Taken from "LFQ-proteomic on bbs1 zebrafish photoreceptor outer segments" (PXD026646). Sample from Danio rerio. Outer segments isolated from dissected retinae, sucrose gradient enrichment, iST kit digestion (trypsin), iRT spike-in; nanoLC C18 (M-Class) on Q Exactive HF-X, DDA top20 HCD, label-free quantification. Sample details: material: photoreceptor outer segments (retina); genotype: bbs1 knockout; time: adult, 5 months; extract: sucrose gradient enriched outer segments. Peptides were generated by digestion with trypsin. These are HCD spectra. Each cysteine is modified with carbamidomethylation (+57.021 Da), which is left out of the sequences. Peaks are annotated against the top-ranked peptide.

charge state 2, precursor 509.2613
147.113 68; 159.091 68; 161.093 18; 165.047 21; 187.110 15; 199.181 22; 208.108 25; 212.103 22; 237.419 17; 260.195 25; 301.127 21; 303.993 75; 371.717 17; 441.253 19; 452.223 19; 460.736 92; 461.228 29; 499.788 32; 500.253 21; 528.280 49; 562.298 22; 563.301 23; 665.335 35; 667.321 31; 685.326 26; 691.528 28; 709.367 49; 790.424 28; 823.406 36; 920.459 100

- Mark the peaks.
  147.113: y(1), 159.091: imm(W), 212.103: internal PN, 452.223: y(8)-NH3++, 460.736: y(8)++, 500.253: prec-H2O++, 562.298: y(5), 667.321: b(7)-H2O, 685.326: b(7), 709.367: y(6), 823.406: y(7), 920.459: y(8)

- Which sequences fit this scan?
  PPNFAGTWK
Reliability: 0.99
Other contenders: nothing close

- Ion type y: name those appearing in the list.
  y1, y5, y6, y7 and y8.

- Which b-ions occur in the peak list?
  b7.

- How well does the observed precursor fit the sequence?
  That is an error of +0.1 ppm, since the calculated m/z is 509.2613.

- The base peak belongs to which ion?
  Assignment for m/z 920.459: y(8), i.e. the last 8 residues (PNFAGTWK), charge 1+.